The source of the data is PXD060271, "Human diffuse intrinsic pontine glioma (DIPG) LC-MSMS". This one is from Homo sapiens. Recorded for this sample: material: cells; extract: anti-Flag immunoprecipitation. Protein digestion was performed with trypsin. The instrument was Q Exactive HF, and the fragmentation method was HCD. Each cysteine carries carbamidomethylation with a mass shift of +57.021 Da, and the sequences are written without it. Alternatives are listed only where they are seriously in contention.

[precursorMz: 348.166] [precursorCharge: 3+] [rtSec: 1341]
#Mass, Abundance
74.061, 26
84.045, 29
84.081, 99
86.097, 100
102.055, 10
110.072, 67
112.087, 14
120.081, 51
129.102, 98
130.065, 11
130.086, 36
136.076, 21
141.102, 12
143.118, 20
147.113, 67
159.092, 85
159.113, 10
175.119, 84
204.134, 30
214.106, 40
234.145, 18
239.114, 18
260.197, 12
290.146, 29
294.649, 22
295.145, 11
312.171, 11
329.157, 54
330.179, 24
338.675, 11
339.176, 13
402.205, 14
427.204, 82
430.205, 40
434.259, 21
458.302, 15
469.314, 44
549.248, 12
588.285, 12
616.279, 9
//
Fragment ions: 175.119: y1 +R, 290.146: y2 +D, 427.204: y3 +H, 214.106: y3^2+, 329.157: b3 +RGD, 430.205: b4 +T, 616.279: b5 +W, 74.061: T immonium, 110.072: H immonium, 112.087: R-17 immonium, 159.092: W immonium
Rank 1: RGDTWHDR - 0.99
Chemical formula: C43H63N17O14
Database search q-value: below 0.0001
Source protein: Nuclear RNA export factor 1 (NXF1, Q9UBU9)
Location: 82-89
Protein's organism: Homo sapiens
Precursor neutral mass: 1041.476 Da
Order not fixed by the main ion series: R1-D3